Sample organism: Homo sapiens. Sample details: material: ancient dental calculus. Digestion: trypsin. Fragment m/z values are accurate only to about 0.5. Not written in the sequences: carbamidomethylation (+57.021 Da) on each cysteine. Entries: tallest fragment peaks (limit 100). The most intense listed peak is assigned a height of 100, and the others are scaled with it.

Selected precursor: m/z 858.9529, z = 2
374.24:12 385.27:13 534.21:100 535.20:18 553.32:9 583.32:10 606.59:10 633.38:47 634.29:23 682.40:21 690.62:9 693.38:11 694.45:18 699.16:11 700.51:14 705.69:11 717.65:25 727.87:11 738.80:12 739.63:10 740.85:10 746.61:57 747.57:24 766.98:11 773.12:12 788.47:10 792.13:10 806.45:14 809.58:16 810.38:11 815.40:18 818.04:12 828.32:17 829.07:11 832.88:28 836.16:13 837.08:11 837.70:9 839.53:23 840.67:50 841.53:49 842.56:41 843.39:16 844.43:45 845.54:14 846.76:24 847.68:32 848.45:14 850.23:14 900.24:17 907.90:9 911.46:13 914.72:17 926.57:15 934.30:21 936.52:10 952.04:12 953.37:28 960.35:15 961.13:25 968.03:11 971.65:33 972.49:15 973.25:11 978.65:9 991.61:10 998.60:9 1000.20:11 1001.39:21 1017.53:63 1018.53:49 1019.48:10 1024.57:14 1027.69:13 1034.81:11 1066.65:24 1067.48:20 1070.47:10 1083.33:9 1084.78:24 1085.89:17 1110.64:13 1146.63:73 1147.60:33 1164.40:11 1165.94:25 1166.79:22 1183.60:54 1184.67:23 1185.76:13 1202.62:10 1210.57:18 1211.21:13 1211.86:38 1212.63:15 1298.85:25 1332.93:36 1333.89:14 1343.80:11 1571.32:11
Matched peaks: 374.24 -> y3 | 385.27 -> b4 | 534.21 -> y4 | 535.20 -> y4 iso1 | 553.32 -> b5-H2O | 633.38 -> y5 | 634.29 -> y5 iso1 | 682.40 -> b6-H2O | 700.51 -> b6 | 717.65 -> y12++ | 746.61 -> y6 | 747.57 -> y6 iso1 | 766.98 -> y13++ | 850.23 -> precursor-H2O++ | 971.65 -> b9 | 972.49 -> b9 iso1 | 1017.53 -> y9 | 1018.53 -> y9 iso1 | 1066.65 -> b10-H2O | 1067.48 -> b10-H2O iso1 | 1084.78 -> b10 | 1085.89 -> b10 iso1 | 1146.63 -> y10 | 1147.60 -> y10 iso1 | 1183.60 -> b11 | 1184.67 -> b11 iso1 | 1332.93 -> y11 | 1333.89 -> y11 iso1 | 1343.80 -> b12
Potential peptides:
* ALVTWEGDVLVCVQK	secure, 99%
Mods: only the fixed ones
Molecular formula: C77H125N19O23S
Error: -0.2 ppm
Share of listed intensity explained: 43%
Backbone bonds with an ion: 9 of 14
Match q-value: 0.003
Protein match: Retinol-binding protein 2 (RBP2, P50120)
Location: 85-99
Residues the ladder does not order: A1-L2, G7-V9, V13-K15